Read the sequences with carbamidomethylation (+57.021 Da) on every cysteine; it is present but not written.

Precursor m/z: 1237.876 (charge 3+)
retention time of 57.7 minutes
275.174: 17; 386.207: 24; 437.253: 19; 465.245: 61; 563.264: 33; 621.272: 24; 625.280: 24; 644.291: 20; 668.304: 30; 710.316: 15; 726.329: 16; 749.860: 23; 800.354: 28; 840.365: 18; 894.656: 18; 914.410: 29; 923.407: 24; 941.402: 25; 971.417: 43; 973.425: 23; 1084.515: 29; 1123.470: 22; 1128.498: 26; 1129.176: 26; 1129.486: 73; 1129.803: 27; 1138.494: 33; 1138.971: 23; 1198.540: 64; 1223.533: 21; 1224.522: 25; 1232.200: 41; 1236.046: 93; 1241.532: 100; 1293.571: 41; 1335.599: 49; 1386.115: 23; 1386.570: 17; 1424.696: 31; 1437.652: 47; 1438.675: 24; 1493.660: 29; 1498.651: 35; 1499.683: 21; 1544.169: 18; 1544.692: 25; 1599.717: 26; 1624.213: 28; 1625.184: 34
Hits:
1) DVLHCTNTWNPVCATDDITYHNICTFCQQK (confident)
PTMs: only the fixed ones
Chemical formula: C157H235N45O52S4
Matched intensity: 70%
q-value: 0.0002
Species: Equus caballus
Annotated peaks: 275.174 is y_2 | 386.207 is y_3-NH3 | 437.253 is a_4 | 465.245 is b_4 | 563.264 is y_4 | 621.272 is b_10^2 | 625.280 is b_5 | 668.304 is y_10^2 | 710.316 is y_5 | 726.329 is b_6 | 800.354 is y_12^2 | 840.365 is b_7 | 914.410 is y_14^2 | 923.407 is b_8-H2O | 941.402 is b_8 | 971.417 is y_7 | 1129.486 is y_18-NH3^2 | 1198.540 is y_9 | 1223.533 is b_10-H2O | 1224.522 is b_10-NH3 | 1232.200 is parent-NH3^3 | 1236.046 is y_20^2 | 1241.532 is b_10 | 1335.599 is y_10 | 1386.115 is y_22^2 | 1437.652 is b_12 | 1493.660 is y_24^2 | 1498.651 is y_11 | 1544.169 is y_25^2 | 1599.717 is y_12 | 1624.213 is y_26^2

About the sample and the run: Biological source: Equus caballus. Ejaculates separated into seminal plasma and sperm pellet; proteins digested and analysed by Vanquish nanoLC with Orbitrap Exploris 240 in DDA mode; Sequest HT search against horse UniProt proteome, 1% FDR. Conditions of this sample: material: seminal plasma. Enzyme: trypsin. Peptides were fragmented with HCD.